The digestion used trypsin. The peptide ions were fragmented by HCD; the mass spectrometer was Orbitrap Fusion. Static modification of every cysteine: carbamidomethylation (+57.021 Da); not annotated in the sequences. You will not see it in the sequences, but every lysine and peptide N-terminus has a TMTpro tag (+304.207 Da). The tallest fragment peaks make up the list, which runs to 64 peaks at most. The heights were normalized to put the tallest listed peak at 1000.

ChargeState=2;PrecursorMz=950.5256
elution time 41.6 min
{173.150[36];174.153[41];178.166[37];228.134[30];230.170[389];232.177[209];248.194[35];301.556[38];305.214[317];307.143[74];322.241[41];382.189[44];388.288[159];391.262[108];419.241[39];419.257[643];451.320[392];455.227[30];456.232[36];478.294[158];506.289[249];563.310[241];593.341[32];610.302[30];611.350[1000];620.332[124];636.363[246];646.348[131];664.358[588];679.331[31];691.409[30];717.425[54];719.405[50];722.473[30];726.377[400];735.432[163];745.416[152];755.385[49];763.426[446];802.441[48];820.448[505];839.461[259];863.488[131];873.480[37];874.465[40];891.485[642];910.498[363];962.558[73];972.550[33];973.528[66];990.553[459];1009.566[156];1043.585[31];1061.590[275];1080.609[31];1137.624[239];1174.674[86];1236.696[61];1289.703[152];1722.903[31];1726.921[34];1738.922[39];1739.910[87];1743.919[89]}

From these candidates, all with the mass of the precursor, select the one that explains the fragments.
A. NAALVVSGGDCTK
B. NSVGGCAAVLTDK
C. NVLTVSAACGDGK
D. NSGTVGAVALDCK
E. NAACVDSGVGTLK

Final answer: D, NSGTVGAVALDCK. b and y ions matched in the spectrum: 2 for A, 4 for B, 3 for C, 20 for D and 4 for E.

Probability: 99%
Ions assigned: int VGA at 228.134, whole tag at 305.214, a1 at 391.262, b1 at 419.257, y1 at 451.320, a2 at 478.294, b2 at 506.289, b3 at 563.310, y2-H2O at 593.341, y2 at 611.350, a4 at 636.363, b4-H2O at 646.348, b4 at 664.358, y3 at 726.377, a5 at 735.432, b5-H2O at 745.416, b5 at 763.426, b6-H2O at 802.441, b6 at 820.448, y4 at 839.461, a7 at 863.488, b7-H2O at 873.480, b7-NH3 at 874.465, b7 at 891.485, y5 at 910.498, a8 at 962.558, b8-H2O at 972.550, b8-NH3 at 973.528, b8 at 990.553, y6 at 1009.566, b9-H2O at 1043.585, b9 at 1061.590, y7 at 1080.609, y8 at 1137.624, b10 at 1174.674, y9 at 1236.696, b11 at 1289.703